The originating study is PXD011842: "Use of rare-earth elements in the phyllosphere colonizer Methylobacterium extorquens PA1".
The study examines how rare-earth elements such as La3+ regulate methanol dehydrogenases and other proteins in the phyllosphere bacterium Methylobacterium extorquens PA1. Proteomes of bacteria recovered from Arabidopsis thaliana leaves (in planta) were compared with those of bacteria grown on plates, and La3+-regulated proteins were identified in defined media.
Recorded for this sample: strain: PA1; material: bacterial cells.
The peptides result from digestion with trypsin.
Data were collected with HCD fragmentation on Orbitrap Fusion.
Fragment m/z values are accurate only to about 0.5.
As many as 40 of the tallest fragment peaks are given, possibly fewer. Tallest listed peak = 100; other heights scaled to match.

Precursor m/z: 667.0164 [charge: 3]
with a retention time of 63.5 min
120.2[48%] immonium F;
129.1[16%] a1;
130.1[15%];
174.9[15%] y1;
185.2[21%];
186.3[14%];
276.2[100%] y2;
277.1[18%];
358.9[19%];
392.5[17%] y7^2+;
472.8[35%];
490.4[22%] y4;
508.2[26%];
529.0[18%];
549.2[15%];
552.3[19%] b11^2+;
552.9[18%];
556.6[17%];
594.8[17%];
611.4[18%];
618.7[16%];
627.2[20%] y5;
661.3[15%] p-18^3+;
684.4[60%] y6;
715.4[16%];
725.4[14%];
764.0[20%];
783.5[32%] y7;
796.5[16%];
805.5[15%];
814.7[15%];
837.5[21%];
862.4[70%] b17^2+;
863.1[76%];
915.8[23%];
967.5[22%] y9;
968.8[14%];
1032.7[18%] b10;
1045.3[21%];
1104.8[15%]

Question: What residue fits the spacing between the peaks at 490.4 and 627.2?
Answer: Gap of 136.8 observed, consistent with residue mass 137.1 for histidine (H).

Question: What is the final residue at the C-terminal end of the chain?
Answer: Arginine, symbol R.

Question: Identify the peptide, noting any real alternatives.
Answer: RAAEIGESFAALVGHVDTR - secure

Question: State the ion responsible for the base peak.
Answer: What appears at m/z 276.2 is y2, namely the last 2 residues (TR), charge 1+.